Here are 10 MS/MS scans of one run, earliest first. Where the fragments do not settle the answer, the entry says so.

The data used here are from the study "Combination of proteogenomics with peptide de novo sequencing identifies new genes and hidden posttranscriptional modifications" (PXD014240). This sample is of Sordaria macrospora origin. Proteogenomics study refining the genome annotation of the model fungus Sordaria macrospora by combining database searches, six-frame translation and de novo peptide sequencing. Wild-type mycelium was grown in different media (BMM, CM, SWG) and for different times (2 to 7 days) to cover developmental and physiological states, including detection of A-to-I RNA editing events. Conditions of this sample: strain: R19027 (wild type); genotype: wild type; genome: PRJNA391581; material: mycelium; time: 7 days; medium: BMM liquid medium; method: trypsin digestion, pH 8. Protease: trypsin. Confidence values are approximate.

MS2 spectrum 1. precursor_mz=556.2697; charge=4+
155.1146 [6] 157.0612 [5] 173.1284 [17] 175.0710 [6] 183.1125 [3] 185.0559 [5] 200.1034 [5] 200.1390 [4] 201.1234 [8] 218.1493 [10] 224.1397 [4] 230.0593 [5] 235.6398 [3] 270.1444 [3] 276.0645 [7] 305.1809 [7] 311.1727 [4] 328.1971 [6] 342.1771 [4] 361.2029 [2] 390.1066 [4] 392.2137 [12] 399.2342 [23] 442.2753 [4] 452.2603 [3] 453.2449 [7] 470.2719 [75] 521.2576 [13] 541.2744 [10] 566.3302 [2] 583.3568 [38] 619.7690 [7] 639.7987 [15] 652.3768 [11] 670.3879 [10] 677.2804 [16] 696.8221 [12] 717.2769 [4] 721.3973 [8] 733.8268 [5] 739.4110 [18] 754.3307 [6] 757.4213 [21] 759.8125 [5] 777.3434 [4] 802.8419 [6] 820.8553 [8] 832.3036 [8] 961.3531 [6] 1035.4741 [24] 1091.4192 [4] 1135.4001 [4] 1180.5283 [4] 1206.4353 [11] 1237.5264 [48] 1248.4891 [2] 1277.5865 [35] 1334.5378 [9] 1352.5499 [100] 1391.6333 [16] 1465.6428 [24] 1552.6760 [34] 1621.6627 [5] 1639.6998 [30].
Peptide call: KAQAALSSLDSN[+0.9840]NREDESSAK
Estimated probability: 85%
Next best: KAQAALSSLDSNN[+0.9840]REDESSAK [10%]
Theoretical neutral mass: 2221.0458 Da | Backbone bonds with an ion: 14 of 20 | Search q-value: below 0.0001 | Organism: Sordaria macrospora
Fragment ions, taking the likeliest candidate:
1352.5499	y12
470.2719	b5
1237.5264	y11
583.3568	b6
1552.6760	y14
1639.6998	y15
1465.6428	y13
1035.4741	y9
399.2342	b4
757.4213	b8
739.4110	b8-H2O
521.2576	y5
392.2137	y4
652.3768	b7-H2O
218.1493	y2
670.3879	b7
1334.5378	y12-H2O
201.1234	y2-NH3
453.2449	b5-NH3
305.1809	y3
328.1971	b3
175.0710	internal SS
157.0612	internal SS-H2O
200.1034	internal AQ
342.1771	internal AQAA
200.1390	b2
442.2753	a5
311.1727	b3-NH3
452.2603	b5-H2O
235.6398	b5++
183.1125	b2-NH3
566.3302	b6-NH3

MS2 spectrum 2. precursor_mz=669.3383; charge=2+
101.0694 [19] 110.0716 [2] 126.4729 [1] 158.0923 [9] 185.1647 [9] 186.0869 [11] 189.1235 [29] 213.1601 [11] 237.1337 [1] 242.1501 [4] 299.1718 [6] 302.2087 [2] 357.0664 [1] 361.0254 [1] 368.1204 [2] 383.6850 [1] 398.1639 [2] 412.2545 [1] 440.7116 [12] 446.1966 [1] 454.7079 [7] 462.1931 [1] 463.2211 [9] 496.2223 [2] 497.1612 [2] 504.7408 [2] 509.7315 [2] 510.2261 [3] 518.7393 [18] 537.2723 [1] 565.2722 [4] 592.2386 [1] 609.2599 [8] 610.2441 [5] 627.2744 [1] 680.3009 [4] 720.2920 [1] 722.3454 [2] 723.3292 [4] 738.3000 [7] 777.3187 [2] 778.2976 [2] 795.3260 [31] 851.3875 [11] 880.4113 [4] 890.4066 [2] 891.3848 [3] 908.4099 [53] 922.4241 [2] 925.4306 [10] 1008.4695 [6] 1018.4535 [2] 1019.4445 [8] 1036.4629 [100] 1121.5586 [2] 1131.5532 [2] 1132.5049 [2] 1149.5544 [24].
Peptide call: NAIEHDDIQIVA
Estimated probability: 99%
Theoretical neutral mass: 1336.6623 Da | Backbone bonds with an ion: 8 of 11 | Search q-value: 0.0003 | Organism: Sordaria macrospora | Peptide ends: one end was not made by the enzyme
Fragment ions:
1036.4629	b9
908.4099	b8
795.3260	b7
189.1235	y2
1149.5544	b10
101.0694	immonium Q
518.7393	b9++
213.1601	internal IV
186.0869	b2
185.1647	internal IV-CO
158.0923	a2
1019.4445	b9-NH3
454.7079	b8++
299.1718	b3
1008.4695	a9
880.4113	a8
242.1501	internal IQ
565.2722	b5
680.3009	b6
510.2261	b9-NH3++
891.3848	b8-NH3
497.1612	internal EHDD
778.2976	b7-NH3
509.7315	b9-H2O++
1018.4535	b9-H2O
110.0716	immonium H
1121.5586	a10
1131.5532	b10-H2O
302.2087	y3
398.1639	b7++
777.3187	b7-H2O
368.1204	internal HDD
890.4066	b8-H2O
446.1966	b8-NH3++
412.2545	y4-H2O

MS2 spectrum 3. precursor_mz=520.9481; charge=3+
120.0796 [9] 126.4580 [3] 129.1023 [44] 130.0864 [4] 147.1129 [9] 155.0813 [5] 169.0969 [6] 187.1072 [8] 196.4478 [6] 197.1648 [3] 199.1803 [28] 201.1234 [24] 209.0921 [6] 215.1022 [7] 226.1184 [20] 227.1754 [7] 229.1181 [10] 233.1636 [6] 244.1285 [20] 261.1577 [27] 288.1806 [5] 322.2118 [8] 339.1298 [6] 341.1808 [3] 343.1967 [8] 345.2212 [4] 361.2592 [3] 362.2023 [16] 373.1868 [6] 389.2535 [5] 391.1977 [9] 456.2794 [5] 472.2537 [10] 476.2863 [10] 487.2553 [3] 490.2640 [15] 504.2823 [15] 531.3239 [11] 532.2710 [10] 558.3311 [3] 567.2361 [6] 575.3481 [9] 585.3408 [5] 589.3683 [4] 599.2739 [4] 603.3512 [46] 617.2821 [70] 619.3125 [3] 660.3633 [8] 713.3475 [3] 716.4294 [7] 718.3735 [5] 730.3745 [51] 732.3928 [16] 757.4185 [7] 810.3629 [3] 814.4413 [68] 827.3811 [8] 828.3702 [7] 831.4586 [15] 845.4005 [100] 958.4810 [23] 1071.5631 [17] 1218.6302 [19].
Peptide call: VDKFLIDLD[-18.0106]GTTNK
Estimated probability: 75%
Next best: VDKFLIDLDGT[-18.0106]TNK [15%]
Organism: Sordaria macrospora
Fragment ions, taking the likeliest candidate:
845.4005	y8
617.2821	y6
814.4413	b7-NH3
730.3745	y7
603.3512	b5
129.1023	y1-H2O
199.1803	internal LI-CO
261.1577	y2
201.1234	internal ID-CO
958.4810	y9
244.1285	y2-NH3
1218.6302	y11
1071.5631	y10
362.2023	y3
490.2640	b4
831.4586	b7
504.2823	internal DKFL
472.2537	b4-H2O
229.1181	internal ID
391.1977	internal DKF
120.0796	immonium F
147.1129	y1
827.3811	y8-H2O
187.1072	a2
343.1967	b3
215.1022	b2
828.3702	y8-NH3
716.4294	b6
227.1754	internal LI
585.3408	b5-H2O
389.2535	internal KFL
599.2739	y6-H2O
130.0864	y1-NH3
713.3475	y7-NH3

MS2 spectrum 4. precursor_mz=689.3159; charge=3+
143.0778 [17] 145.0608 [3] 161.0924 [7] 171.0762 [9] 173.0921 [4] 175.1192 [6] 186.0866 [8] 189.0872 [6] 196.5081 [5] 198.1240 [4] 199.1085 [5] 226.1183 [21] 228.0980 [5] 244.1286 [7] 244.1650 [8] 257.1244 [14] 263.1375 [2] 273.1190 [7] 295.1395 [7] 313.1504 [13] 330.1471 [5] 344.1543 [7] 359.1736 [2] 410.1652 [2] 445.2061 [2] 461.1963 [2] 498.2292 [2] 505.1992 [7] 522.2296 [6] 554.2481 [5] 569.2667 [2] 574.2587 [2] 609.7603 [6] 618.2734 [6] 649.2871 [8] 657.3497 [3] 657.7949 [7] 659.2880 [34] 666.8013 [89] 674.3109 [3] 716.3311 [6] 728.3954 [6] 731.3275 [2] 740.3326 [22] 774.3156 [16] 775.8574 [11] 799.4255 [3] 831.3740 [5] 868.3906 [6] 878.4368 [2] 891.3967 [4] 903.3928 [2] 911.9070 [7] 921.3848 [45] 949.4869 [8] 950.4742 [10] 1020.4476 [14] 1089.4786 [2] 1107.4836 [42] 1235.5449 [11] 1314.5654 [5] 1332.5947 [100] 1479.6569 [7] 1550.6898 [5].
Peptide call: AATSGQAFPQSVFDHW[+31.9898]ER
Estimated probability: 90%
Theoretical neutral mass: 2064.9290 Da | Backbone bonds with an ion: 13 of 17 | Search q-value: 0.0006 | Organism: Sordaria macrospora
Fragment ions:
1332.5947	y10
666.8013	y10++
921.3848	y6
1107.4836	y8
659.2880	y4
740.3326	y11++
226.1183	b3-H2O
774.3156	y5
1020.4476	y7
257.1244	internal GQA
313.1504	b4-H2O
1235.5449	y9
775.8574	y12++
171.0762	internal TS-H2O
186.0866	internal GQ
1479.6569	y11
161.0924	internal TS-CO
273.1190	internal SGQ
244.1286	b3
911.9070	y15++
344.1543	internal SGQA
505.1992	y3-NH3
657.7949	y10-H2O++
868.3906	y14++
609.7603	y9-NH3++
716.3311	b8-H2O
618.2734	y9++
522.2296	y3
175.1192	y1
189.0872	internal TS
1314.5654	y10-H2O
1550.6898	y12
831.3740	y13-NH3++
330.1471	y4++
554.2481	y8++
173.0921	internal AT
145.0608	internal SG
674.3109	internal PQSVFD
498.2292	b6-H2O
569.2667	b7-H2O
903.3928	y15-NH3++
461.1963	y6++
1089.4786	y8-H2O
731.3275	y11-H2O++

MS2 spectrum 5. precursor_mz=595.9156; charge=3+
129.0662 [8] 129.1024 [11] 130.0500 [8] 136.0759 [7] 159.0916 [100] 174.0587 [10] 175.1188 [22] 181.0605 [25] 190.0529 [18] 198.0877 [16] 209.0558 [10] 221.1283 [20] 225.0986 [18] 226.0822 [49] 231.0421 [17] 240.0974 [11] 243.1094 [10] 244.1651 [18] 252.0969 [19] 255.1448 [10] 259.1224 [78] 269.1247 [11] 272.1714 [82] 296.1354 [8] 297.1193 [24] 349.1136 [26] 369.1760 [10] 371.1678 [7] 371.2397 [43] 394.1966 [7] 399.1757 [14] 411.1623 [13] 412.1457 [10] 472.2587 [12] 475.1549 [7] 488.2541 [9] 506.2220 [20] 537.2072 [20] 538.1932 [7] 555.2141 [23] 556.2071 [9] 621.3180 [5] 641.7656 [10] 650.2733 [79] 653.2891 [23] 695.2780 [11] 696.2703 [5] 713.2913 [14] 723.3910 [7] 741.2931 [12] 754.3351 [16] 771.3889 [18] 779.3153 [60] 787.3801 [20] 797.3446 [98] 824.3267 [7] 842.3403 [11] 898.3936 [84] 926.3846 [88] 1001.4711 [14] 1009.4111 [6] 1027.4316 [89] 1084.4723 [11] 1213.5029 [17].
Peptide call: QNADGSWTFC[+305.0682]VPR
Estimated probability: 90%
Theoretical neutral mass: 1784.7247 Da | Backbone bonds with an ion: 8 of 12 | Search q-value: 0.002 | Organism: Sordaria macrospora
Fragment ions:
159.0916	immonium W
1027.4316	y6
926.3846	y5
272.1714	y2
779.3153	y4
226.0822	b2-NH3
371.2397	y3
297.1193	b3-NH3
555.2141	b6-H2O
175.1188	y1
225.0986	b2-H2O
1213.5029	y7
411.1623	b4-H2O
741.2931	b7-H2O
842.3403	b8-H2O
641.7656	y8-H2O++
243.1094	b2
255.1448	y2-NH3
412.1457	b4-NH3
296.1354	b3-H2O

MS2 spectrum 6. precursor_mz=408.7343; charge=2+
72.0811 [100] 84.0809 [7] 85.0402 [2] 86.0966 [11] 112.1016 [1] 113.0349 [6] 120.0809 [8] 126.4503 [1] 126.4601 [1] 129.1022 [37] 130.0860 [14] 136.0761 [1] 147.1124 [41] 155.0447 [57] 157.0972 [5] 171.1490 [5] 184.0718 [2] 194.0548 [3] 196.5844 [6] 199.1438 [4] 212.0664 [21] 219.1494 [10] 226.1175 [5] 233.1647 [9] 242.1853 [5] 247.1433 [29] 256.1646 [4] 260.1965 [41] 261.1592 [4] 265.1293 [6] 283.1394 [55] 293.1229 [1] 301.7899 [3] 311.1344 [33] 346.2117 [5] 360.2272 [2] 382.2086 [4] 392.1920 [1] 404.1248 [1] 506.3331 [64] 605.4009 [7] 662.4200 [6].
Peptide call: GD[-18.0106]GVVFLK
Estimated probability: 90%
Theoretical neutral mass: 815.4541 Da | Backbone bonds with an ion: 5 of 7 | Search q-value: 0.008 | Organism: Sordaria macrospora
Fragment ions:
72.0811	immonium V
506.3331	y4
155.0447	b2
283.1394	a4
260.1965	y2
147.1124	y1
129.1022	y1-H2O
311.1344	b4
247.1433	internal VF
212.0664	b3
130.0860	y1-NH3
86.0966	immonium L/I
219.1494	internal VF-CO
233.1647	internal FL-CO
120.0809	immonium F
84.0809	immonium K-NH3
605.4009	y5
662.4200	y6
157.0972	internal GV
346.2117	internal VVF
242.1853	y2-H2O
171.1490	internal VV-CO
261.1592	internal FL
256.1646	internal GVV
199.1438	internal VV
194.0548	b3-H2O
360.2272	internal VFL
184.0718	a3
293.1229	b4-H2O
392.1920	b5-H2O

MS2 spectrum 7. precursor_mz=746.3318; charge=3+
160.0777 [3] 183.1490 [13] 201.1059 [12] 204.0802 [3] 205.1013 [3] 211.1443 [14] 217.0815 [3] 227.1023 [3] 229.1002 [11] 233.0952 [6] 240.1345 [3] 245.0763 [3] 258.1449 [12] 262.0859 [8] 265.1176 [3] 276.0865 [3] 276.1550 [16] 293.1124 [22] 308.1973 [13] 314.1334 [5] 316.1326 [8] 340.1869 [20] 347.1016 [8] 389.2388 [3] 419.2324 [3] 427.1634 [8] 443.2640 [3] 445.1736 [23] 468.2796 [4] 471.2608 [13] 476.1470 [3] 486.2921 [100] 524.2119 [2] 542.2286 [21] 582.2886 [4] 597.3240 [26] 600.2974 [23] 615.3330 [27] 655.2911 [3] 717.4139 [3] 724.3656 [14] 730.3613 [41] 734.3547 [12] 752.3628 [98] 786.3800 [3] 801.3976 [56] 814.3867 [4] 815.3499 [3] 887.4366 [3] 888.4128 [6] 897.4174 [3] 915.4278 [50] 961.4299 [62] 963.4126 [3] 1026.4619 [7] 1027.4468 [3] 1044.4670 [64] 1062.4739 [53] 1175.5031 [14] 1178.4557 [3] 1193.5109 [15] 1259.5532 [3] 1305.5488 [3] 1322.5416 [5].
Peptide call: PMSEPPLYEMTC[+57.0215]ADEPLEK
Estimated probability: 99%
Theoretical neutral mass: 2235.9738 Da | Backbone bonds with an ion: 15 of 18 | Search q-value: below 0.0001 | Organism: Sordaria macrospora | Peptide ends: one end was not made by the enzyme
Fragment ions:
486.2921	y4
752.3628	b7
1044.4670	b9
961.4299	y8
801.3976	y7
1062.4739	y9
915.4278	b8
730.3613	y6
615.3330	y5
597.3240	y5-H2O
445.1736	b4
600.2974	internal PPLYE
293.1124	internal YE
542.2286	b5
340.1869	internal EPL
276.1550	y2
1193.5109	y10
1175.5031	b10
211.1443	internal PL
724.3656	a7
471.2608	internal PPLY
308.1973	internal PPL
183.1490	internal PL-CO
258.1449	y2-H2O
201.1059	a2
734.3547	b7-H2O
229.1002	b2
347.1016	internal C[+57.0215]AD
262.0859	internal TC[+57.0215]
316.1326	b3
427.1634	b4-H2O
1026.4619	b9-H2O
233.0952	internal MT
314.1334	internal SEP
468.2796	y4-H2O
389.2388	y3
476.1470	internal C[+57.0215]ADE
245.0763	internal DE
217.0815	internal SE
227.1023	internal EP
265.1176	internal YE-CO
897.4174	b8-H2O
887.4366	a8
205.1013	internal MT-CO
524.2119	b5-H2O

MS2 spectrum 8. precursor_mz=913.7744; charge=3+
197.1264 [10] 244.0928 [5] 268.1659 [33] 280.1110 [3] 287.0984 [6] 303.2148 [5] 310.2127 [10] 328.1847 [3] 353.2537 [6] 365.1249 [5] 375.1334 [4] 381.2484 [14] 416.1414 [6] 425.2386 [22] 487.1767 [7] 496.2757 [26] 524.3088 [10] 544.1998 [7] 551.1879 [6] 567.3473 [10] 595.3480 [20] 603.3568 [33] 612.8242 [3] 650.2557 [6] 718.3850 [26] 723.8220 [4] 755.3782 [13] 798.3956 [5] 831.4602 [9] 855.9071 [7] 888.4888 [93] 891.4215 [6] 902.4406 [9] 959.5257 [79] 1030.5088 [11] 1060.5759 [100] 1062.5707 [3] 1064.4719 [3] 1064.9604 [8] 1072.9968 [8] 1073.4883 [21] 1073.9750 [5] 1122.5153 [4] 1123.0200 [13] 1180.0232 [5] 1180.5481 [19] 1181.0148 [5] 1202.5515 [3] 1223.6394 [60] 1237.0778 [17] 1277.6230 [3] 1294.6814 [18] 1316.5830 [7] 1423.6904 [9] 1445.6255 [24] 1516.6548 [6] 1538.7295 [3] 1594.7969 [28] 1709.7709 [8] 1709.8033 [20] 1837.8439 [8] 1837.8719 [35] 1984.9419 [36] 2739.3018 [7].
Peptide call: APVLDVC[+57.0215]FGAN[+0.9840]GNEAYTAGLDNSVKR
Estimated probability: 80%
Next best: APVLDVC[+57.0215]FGANGN[+0.9840]EAYTAGLDNSVKR [15%]
Organism: Sordaria macrospora
Fragment ions, taking the likeliest candidate:
1060.5759	y10
888.4888	y8
959.5257	y9
1223.6394	y11
1984.9419	y19
1837.8719	y18
268.1659	b3
603.3568	y5
1594.7969	y15
496.2757	b5
718.3850	y6
1445.6255	b14
425.2386	internal PVLD
595.3480	b6
1709.8033	y16
1294.6814	y12
381.2484	b4
755.3782	b7
1030.5088	b10
197.1264	internal PV
310.2127	internal PVL
524.3088	internal PVLDV
567.3473	a6
831.4602	y7
902.4406	b8
1423.6904	y13
1072.9968	y20++
2739.3018	parent
1316.5830	b13
416.1414	internal N[+0.9840]GNE
287.0984	internal N[+0.9840]GN
353.2537	a4
1516.6548	b15
244.0928	internal NE
303.2148	y2
365.1249	internal C[+57.0215]FG
1180.0232	y22++
375.1334	internal DVC[+57.0215]
1122.5153	y21++
1202.5515	b12
328.1847	internal VLD
1277.6230	y12-NH3
1064.4719	y20-NH3++

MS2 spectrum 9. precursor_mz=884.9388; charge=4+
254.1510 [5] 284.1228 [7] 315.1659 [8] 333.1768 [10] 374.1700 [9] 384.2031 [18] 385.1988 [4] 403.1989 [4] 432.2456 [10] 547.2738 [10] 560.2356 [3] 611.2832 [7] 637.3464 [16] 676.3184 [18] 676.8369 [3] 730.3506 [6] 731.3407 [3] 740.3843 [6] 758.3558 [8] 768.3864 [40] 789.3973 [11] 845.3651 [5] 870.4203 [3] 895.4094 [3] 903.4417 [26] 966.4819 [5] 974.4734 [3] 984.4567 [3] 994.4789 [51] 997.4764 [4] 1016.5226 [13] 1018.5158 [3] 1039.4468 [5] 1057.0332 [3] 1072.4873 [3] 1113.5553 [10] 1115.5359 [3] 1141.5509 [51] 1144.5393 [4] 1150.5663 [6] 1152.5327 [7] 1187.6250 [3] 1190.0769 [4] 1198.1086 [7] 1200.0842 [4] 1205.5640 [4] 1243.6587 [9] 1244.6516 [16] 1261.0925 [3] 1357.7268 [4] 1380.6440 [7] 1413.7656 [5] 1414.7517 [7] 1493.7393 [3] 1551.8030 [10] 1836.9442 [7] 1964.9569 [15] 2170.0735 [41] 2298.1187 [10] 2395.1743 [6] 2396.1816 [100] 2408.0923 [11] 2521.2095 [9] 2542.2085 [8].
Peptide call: VFHPGVMPEFPEGFEAVDHGLGGLLNLEDVEGK via the M+1 peak
Estimated probability: 99%
Theoretical neutral mass: 3534.7130 Da | Backbone bonds with an ion: 15 of 32 | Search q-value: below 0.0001 | Organism: Sordaria macrospora
Fragment ions:
2396.1816	y23 isotope
994.4789	b9
1141.5509	b10
768.3864	b7
903.4417	y8
676.3184	y6
384.2031	b3
1244.6516	y12 isotope
637.3464	b6
1016.5226	y9
789.3973	y7
1113.5553	a10
2298.1187	y22
333.1768	y3
432.2456	y4
547.2738	y5
1243.6587	y12
374.1700	internal PEF
2542.2085	y24
315.1659	y3-H2O
284.1228	internal PEG
611.2832	internal PGVMPE
1198.1086	y23++
2395.1743	y23
1413.7656	y14
966.4819	a9
254.1510	internal PGV
974.4734	y19-NH3++
560.2356	internal PEGFE
984.4567	b18-H2O++

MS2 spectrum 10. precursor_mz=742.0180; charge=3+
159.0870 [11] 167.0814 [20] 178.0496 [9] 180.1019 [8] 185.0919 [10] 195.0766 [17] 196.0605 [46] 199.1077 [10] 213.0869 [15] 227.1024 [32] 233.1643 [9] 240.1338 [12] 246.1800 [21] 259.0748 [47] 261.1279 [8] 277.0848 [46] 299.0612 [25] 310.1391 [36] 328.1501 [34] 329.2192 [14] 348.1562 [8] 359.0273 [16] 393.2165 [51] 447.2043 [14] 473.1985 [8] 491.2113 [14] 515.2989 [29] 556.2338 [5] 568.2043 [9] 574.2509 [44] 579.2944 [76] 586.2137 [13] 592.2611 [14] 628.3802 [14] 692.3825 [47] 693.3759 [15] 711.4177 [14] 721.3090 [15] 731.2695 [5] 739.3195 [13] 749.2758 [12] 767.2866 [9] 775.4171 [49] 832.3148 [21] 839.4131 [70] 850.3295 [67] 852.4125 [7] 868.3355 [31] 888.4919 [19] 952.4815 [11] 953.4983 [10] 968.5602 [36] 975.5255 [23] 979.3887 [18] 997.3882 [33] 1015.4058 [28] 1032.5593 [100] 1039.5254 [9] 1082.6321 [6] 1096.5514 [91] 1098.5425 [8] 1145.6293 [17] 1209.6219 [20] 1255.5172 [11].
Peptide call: EM[+15.9949]PETYTFLGSLMLWM[+31.9898]VK
Estimated probability: 35%
Next best: EM[+15.9949]PETYTFLGSLM[+31.9898]LWMVK [30%]; EM[+15.9949]PETYTFLGSLMLW[+31.9898]MVK [20%]
Organism: Sordaria macrospora
Fragment ions, taking the likeliest candidate:
1096.5514	y9
839.4131	y6
850.3295	b7-H2O
259.0748	b2-H2O
277.0848	b2
310.1391	b3-CH4SO
328.1501	internal PET
997.3882	b8-H2O
868.3355	b7
1015.4058	b8
246.1800	y2
1209.6219	y10
213.0869	b2-CH4SO
592.2611	internal PETYT
491.2113	internal PETY
586.2137	b5-H2O
749.2758	b6-H2O
952.4815	y7
767.2866	b6
1039.5254	y8